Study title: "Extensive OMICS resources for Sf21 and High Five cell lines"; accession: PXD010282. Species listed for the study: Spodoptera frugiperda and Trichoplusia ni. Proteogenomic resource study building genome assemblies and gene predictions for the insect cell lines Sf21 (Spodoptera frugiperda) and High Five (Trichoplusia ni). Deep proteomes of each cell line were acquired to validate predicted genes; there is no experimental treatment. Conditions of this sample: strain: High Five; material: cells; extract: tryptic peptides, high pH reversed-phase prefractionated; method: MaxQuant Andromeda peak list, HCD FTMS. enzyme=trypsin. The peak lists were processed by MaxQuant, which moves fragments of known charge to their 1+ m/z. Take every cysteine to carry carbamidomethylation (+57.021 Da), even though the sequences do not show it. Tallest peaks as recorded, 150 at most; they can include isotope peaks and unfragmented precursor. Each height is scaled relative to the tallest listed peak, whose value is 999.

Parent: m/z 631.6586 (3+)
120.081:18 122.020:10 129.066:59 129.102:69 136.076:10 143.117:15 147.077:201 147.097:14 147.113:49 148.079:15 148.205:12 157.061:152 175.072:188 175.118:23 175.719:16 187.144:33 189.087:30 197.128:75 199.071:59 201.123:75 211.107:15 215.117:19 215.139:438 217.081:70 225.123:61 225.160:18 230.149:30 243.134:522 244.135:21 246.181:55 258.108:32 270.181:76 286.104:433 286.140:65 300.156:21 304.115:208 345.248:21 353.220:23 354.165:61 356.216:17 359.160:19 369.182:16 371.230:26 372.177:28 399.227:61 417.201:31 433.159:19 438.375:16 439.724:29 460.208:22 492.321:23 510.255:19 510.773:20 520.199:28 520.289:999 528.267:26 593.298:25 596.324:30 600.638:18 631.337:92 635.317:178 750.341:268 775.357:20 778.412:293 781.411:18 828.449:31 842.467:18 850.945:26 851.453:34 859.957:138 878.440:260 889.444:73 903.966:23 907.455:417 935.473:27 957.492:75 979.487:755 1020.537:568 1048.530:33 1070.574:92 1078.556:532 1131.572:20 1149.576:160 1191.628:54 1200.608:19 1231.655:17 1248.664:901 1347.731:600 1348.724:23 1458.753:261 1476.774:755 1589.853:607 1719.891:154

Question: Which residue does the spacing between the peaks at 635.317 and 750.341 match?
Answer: For a gap of 115.024, the match is aspartate (D), with residue mass 115.027.

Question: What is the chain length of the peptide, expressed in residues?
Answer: The peptide is 17 residues long.

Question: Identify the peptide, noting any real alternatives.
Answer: SSEIEVGLVTKDDPTFR (prob. 99%)

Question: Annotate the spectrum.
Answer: 120.081 Imm-F, 147.077 a2, 148.079 a2 isotope, 157.061 b2-18, 175.072 b2, 175.118 y1, 189.087 internal SE-28, 199.071 internal SE-18, 201.123 internal VT, 215.139 internal EI-28, 217.081 internal SE, 225.123 internal EI-18, 230.149 internal TK, 243.134 internal EI, 244.135 internal EI isotope, 270.181 internal VGL, 286.104 b3-18, 286.140 internal EVG, 304.115 b3, 354.165 internal EIE-18, 359.160 internal KDD, 371.230 internal GLVT, 372.177 internal EIE, 399.227 internal IEVG, 417.201 b4, 439.724 y7^2, 460.208 internal TKDD, 520.289 y4, 596.324 y10^2, 635.317 y5, 750.341 y6, 850.945 y15-18^2, 851.453 y15-18^2 isotope, 859.957 y15^2, 878.440 y7, 979.487 y8, 1078.556 y9, 1248.664 y11, 1347.731 y12, 1348.724 y12 isotope, 1458.753 y13-18, 1476.774 y13, 1589.853 y14

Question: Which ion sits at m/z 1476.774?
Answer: The annotation at m/z 1476.774 is y13, which stands for the last 13 residues (EVGLVTKDDPTFR), charge 1+.

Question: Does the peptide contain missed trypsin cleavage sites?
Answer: The chain stayed uncut after K11, which makes 1.

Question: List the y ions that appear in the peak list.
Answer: y1, y4, y5, y6, y7, y8, y9, y10, y11, y12, y13, y14 and y15.